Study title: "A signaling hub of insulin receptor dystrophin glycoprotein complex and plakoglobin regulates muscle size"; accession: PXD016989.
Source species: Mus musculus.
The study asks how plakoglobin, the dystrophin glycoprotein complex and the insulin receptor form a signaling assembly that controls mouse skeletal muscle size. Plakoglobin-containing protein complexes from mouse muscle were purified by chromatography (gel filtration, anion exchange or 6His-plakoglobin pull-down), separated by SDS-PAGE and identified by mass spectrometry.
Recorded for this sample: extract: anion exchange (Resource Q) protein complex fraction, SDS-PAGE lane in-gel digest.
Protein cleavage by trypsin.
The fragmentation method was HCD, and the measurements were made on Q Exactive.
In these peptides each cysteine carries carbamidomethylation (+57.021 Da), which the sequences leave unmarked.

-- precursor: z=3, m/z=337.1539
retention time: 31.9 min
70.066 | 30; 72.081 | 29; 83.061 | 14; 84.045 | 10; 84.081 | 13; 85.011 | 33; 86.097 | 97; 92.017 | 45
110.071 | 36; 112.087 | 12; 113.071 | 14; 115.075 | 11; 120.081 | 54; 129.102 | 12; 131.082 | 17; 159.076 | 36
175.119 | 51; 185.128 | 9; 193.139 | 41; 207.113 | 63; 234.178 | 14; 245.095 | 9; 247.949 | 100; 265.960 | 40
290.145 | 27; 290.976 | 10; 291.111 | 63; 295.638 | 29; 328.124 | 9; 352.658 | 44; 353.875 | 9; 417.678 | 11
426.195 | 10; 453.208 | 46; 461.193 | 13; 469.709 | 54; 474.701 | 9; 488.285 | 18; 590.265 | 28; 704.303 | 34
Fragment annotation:
110.07 → immonium H
112.09 → immonium R-NH3
120.08 → immonium F
131.08 → a2+
159.08 → b2+
175.12 → y1+
290.15 → y2+
295.64 → y4++
352.66 → y5++
417.68 → y6-NH3++
426.20 → y6++
461.19 → y7-NH3++
469.71 → y7++
590.27 → y4+
704.30 → y5+
Candidate: ASFNH(ox)FDR
Confidence: 30%
Other candidates: something unlisted [70%]
Neutral mass: 1008.440 Da